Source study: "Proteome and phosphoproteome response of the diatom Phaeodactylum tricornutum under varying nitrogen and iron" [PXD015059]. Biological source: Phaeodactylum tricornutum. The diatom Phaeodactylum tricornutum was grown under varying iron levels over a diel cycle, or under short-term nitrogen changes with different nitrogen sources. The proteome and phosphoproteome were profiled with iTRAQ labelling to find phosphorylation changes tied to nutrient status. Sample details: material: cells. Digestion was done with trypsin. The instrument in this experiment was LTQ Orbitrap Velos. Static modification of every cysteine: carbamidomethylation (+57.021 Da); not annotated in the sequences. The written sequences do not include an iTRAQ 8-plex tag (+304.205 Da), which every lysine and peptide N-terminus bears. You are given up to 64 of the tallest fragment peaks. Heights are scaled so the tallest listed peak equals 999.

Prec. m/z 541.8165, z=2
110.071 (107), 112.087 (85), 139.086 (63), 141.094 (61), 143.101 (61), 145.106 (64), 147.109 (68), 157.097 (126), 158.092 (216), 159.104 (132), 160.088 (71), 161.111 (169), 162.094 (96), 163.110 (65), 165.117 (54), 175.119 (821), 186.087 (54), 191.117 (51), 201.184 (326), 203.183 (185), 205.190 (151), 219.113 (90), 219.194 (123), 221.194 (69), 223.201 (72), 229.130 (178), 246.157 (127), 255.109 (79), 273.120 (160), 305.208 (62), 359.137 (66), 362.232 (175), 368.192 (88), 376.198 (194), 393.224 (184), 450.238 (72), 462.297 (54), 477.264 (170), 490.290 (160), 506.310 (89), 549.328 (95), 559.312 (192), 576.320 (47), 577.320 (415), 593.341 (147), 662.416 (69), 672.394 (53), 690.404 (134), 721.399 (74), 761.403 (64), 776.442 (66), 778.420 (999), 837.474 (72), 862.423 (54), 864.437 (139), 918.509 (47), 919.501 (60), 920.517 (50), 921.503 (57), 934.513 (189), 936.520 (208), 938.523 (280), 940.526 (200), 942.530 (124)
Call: NASLFAR, probability 95%
PTMs: only the fixed ones; Chemical formula: C41[13C]7H79N14[15N]O13; Theoretical neutral mass: 1081.6187 Da; Mass error: -0.2 ppm; Explained intensity: 37%; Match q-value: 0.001; Protein's organism: Phaeodactylum tricornutum
Labelled peaks:
175.119 → y1
246.157 → y2
393.224 → y3
506.310 → y4
593.341 → y5
490.290 → b2
577.320 → b3
690.404 → b4
837.474 → b5
158.092 → y1-NH3
229.130 → y2-NH3
376.198 → y3-NH3
576.320 → y5-NH3
559.312 → b3-H2O
672.394 → b4-H2O
462.297 → a2
549.328 → a3
662.416 → a4
112.087 → immonium R-NH3